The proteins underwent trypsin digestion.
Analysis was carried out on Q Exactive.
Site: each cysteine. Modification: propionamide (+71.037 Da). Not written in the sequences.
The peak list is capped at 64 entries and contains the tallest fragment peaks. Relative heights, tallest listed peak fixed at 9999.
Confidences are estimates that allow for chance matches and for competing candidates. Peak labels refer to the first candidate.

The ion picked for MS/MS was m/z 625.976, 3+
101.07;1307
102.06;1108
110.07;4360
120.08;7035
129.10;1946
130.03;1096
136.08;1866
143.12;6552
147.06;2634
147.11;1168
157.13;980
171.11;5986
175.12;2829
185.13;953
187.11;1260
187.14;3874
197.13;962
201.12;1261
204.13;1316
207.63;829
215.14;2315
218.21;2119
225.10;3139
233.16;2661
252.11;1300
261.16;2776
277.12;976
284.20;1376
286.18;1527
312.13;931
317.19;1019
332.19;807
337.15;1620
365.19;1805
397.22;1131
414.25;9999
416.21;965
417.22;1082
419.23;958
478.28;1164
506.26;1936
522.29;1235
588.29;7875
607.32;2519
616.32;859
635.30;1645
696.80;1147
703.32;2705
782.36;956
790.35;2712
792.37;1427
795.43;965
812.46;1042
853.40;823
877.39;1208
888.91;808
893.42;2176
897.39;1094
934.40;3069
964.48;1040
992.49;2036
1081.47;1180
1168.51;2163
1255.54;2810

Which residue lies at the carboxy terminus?
Arginine [R].

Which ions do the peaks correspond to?
y4 = 414.25 | y5 = 588.29 | imm. F = 120.08 | a2 = 143.12 | b2 = 171.11 | imm. H = 110.07 | int(SH) = 225.10 | y9 = 934.40 | y1 = 175.12 | y12 = 1255.54 | y7 = 790.35 | y6 = 703.32 | y11 = 1168.51 | b3 = 284.20 | int(LS) = 201.12 | y8 = 877.39 | y10 = 1081.47 | y13(2+) = 696.80 | y4-NH3 = 397.22 | y3 = 317.19 | int(AL-CO) = 157.13 | b8 = 795.43 | int(AL) = 185.13 | int(SHS) = 312.13 | y4(2+) = 207.63 | y16(2+) = 853.40 | y17(2+) = 888.91

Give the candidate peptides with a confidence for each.
VALLSHSSFGSSDCPAAR
Confidence: very high